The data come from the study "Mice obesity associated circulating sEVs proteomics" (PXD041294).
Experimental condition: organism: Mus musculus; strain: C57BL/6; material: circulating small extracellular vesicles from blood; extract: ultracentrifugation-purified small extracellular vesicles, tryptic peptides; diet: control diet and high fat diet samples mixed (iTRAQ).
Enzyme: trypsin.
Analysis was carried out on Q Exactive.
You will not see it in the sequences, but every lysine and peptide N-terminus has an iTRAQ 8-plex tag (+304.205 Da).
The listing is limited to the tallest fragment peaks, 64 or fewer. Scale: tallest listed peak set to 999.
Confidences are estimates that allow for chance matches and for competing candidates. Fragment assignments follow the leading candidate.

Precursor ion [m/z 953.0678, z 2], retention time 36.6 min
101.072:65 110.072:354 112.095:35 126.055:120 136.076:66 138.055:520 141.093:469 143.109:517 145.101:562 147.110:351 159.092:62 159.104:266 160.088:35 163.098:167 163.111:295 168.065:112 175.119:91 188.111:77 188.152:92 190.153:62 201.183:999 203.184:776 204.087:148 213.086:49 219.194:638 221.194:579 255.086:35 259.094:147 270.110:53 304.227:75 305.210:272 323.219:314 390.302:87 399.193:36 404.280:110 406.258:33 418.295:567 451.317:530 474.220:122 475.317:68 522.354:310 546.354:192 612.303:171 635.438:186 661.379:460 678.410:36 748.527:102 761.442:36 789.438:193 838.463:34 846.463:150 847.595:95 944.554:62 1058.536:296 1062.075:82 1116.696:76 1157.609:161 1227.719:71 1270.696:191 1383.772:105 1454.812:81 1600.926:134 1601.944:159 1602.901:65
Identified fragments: 451.317 (y1 +K); 522.354 (y2 +A); 635.438 (y3 +L); 748.527 (y4 +L); 847.595 (y5 +V); 1116.696 (y8 +GPD); 418.295 (b1 +L); 546.354 (b2 +Q); 661.379 (b3 +D); 789.438 (b4 +Q); 846.463 (b5 +G); 1058.536 (b7 +PD); 1157.609 (b8 +V); 1270.696 (b9 +L); 1383.772 (b10 +L); 1454.812 (b11 +A); 1227.719 (y9-NH3); 390.302 (a1); 761.442 (a4); 944.554 (precursor-NH3++); 270.110 (int GPD); 101.072 (imm Q); 305.210 (intact tag)
Ranked matches:
1. LQDQGPDVLLAK, probability 99%
Modified residues: only the fixed ones
Share of listed intensity explained: 32%
Cleavages seen: 10 of 11
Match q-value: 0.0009
Residues the ladder does not order: P6-D7